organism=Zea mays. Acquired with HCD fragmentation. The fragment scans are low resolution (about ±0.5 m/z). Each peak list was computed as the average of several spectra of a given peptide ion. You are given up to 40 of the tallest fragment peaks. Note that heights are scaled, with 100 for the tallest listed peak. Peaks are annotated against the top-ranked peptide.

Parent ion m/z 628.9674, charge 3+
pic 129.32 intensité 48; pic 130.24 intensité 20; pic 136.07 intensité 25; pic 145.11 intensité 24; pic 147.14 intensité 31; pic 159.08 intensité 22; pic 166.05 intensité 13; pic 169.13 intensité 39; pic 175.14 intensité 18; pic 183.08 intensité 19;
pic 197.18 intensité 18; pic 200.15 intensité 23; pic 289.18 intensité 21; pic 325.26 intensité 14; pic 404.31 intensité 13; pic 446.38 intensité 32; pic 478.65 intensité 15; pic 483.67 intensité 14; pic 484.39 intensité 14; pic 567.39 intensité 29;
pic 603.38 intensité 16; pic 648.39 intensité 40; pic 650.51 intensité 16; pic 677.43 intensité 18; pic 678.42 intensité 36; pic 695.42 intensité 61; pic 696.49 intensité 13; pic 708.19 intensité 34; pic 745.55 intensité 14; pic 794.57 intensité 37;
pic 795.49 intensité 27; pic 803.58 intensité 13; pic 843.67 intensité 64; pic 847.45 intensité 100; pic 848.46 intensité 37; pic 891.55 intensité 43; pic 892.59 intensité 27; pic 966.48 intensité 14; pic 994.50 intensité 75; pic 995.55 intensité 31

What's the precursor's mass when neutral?
Multiplying (m/z − 1.00728) by 3 gives a neutral mass of 1883.880 Da.

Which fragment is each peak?
y1 +K (147.14) | y3 +AA (289.18) | y3^2+ (145.11) | y4 +D (404.31) | y5 +Y (567.39) | y6 +Q (695.42) | y7 +V (794.57) | y8 +P (891.55) | y8^2+ (446.38) | y14^2+ (843.67) | b2 +AQ (200.15) | b7 (847.45) | b8 +F (994.50) | y6-18 (677.43) | y6-17 (678.42) | b2-17 (183.08) | imm(Y) (136.07) | y6 iso1 (696.49) | b7 iso1 (848.46) | y8 iso1 (892.59) | b8 iso1 (995.55)

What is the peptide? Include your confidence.
AQFNRDDFPVQYDAAK
Match probability: 99%

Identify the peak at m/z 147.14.
m/z 147.14 corresponds to y1, i.e. the last residue (K), charge 1+.

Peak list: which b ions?
b2, b7 and b8.